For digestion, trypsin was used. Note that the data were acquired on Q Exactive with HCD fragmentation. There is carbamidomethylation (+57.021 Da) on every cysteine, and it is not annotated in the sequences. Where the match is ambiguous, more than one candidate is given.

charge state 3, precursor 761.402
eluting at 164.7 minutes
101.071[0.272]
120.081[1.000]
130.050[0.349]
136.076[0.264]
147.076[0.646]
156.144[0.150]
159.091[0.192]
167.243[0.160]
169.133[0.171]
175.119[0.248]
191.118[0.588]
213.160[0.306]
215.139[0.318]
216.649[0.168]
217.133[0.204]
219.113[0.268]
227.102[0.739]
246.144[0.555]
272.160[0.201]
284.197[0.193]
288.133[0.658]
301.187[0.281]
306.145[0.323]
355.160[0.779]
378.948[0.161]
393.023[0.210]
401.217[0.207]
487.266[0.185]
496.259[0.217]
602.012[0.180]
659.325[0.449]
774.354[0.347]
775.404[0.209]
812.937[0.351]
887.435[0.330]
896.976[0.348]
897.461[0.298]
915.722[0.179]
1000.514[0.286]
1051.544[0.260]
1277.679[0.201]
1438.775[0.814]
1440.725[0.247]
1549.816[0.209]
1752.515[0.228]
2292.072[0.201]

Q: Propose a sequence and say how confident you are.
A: {"AFSLAPEQPEVLLLDYPSHR": "99%"}

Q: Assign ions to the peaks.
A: 120.081 F immonium; 1438.775 y12; 355.160 int. PEQ; 227.102 int. PE; 288.133 b3-H2O; 191.118 a2; 659.325 y5; 896.976 y15^2; 774.354 y6; 887.435 y7; 306.145 b3; 213.160 int. VL; 1000.514 y8; 101.071 Q immonium; 219.113 b2; 136.076 Y immonium; 175.119 y1; 496.259 y4; 1549.816 y13-NH3; 775.404 y13-NH3^2; 401.217 b4-H2O; 272.160 int. SLA

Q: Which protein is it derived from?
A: Acyl-coenzyme A oxidase (LOC112290726, A9RZ70), residues 368 to 387.

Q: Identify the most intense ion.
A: m/z 120.081 corresponds to F immonium, i.e. the immonium ion of phenylalanine.

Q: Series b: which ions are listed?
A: b2 and b3.